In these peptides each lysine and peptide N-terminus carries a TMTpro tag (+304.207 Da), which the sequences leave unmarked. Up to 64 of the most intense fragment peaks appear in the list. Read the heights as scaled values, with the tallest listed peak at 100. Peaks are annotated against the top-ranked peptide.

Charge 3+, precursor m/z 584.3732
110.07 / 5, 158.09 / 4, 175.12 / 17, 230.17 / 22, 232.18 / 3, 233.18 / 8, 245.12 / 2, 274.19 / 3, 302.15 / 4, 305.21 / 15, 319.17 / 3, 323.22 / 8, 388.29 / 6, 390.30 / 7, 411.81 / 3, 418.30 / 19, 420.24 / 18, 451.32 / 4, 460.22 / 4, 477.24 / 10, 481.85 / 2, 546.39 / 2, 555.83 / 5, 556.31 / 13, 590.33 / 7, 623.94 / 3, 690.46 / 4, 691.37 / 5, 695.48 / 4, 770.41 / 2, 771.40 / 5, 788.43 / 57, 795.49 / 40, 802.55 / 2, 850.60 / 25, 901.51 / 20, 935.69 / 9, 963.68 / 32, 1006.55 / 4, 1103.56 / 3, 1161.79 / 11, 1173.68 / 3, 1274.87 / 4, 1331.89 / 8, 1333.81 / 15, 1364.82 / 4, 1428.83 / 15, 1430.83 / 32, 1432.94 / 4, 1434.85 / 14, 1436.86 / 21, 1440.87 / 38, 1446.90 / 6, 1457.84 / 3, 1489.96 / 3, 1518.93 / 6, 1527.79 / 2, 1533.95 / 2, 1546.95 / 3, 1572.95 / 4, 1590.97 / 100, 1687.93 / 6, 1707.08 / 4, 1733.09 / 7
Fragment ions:
y1-NH3: 158.09
y1: 175.12
y2-NH3: 245.12
y3-NH3: 302.15
tag ion: 305.21
y3: 319.17
a1: 390.30
b1: 418.30
y5-NH3: 460.22
y5: 477.24
y6: 590.33
y7: 691.37
y8-H2O: 770.41
y8-NH3: 771.40
y8: 788.43
b2: 850.60
y9: 901.51
a3: 935.69
b3: 963.68
b5: 1161.79
b6: 1274.87
b7: 1331.89
y10: 1333.81
b8: 1432.94
b9: 1489.96
Peptide candidates:
1. LKLPTLGTGSR | 99%
Monoisotopic mass: 1750.0962 Da; Precursor error: +0.9 ppm; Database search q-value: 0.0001; Source protein: Periaxin (Prx, O55103); Protein positions: 1181-1191; Order not shown by the fragments: none

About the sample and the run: Species sampled: Mus musculus. Recorded for this sample: strain: C57BL/6J; genotype: wild type; mixed in run: ages 6, 15, 24 and 30 months. enzyme=trypsin. These spectra were measured on Orbitrap Fusion Lumos.